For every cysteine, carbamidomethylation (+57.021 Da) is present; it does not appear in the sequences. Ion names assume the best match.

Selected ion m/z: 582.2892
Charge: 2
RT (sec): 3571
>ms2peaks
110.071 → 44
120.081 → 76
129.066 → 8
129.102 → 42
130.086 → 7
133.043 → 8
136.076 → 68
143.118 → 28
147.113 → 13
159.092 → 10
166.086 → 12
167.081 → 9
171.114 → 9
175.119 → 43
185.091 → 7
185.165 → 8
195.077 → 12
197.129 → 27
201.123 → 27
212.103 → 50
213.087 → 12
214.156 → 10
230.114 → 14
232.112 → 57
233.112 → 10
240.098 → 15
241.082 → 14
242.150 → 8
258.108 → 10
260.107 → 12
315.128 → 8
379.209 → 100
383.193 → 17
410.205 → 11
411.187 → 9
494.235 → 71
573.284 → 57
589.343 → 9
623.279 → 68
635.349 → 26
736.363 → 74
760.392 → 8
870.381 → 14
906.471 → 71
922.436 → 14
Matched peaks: 175.119: y1, 379.209: y3, 494.235: y4, 623.279: y5, 736.363: y6, 906.471: y8, 258.108: b2, 315.128: b3, 240.098: b2-H2O, 241.082: b2-NH3, 410.205: b4-H2O, 411.187: b4-NH3, 230.114: a2, 573.284: precursor-H2O++, 143.118: int. GL-CO, 171.114: int. GL, 120.081: imm(F)
Likeliest peptide: QEGLLEN[Deamidated]GFR
Probability correct: 0.99
Matched intensity: 55%
Protein match: HIT domain-containing protein (LOC101258804, A0A3Q7IL99)
Neutral mass: 1162.564 Da
Order not fixed by the main ion series: Q1-E2, G8-F9

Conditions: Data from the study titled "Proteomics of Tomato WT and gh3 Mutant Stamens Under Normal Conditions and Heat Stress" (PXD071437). The sample under study is from Solanum lycopersicum. Conditions of this sample: strain: Micro-Tom; material: stamens from 10 mm floral buds. Proteolysis: trypsin. The instrument used was Q Exactive.